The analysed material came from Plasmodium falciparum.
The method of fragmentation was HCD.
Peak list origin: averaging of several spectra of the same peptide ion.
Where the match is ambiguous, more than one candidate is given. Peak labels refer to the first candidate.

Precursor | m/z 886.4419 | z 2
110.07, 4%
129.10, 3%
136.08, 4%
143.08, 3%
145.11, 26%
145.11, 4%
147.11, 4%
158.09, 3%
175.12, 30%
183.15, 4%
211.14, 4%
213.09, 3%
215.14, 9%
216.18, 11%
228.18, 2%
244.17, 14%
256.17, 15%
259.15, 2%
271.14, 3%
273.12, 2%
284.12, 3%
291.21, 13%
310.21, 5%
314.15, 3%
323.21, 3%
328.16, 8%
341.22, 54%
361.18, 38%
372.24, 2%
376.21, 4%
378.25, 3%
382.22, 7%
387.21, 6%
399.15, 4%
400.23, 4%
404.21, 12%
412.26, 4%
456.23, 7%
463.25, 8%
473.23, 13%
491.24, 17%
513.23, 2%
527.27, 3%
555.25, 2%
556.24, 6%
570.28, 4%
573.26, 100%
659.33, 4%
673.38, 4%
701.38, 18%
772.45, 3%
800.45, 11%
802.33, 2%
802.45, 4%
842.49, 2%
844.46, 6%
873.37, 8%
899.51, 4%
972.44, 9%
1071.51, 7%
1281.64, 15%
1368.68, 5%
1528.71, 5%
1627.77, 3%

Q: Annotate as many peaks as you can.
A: y1 +R 175.12; y3 +AD 361.18; y5 +PD 573.26; y7 +ND 802.33; y8 +A 873.37; y9 +V 972.44; y10 +V 1071.51; y12 +PI 1281.64; y13 +S 1368.68; y14 +C[+57.0215] 1528.71; b2 +[+144.1021]-VC[+57.0215] 404.21; b3 +S 491.24; b5 +PI 701.38; b6 +V 800.45; b7 +V 899.51; y1-NH3 158.09; y2-NH3 273.12; y5-H2O 555.25; y5-NH3 556.24; b3-H2O 473.23; b4-H2O 570.28; a1 216.18; a2 376.21; a3 463.25; a5 673.38; a6 772.45; internal PI-CO 183.15; internal PI 211.14; internal DP 213.09; internal PDA 284.12; internal PIV 310.21; internal DPDA 399.15; whole tag 145.11

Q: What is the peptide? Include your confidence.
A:
  [+144.1021]-VC[+57.0215]SPIVVANDPDADR: high, 99%

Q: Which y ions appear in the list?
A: y1, y3, y5, y7, y8, y9, y10, y12, y13 and y14.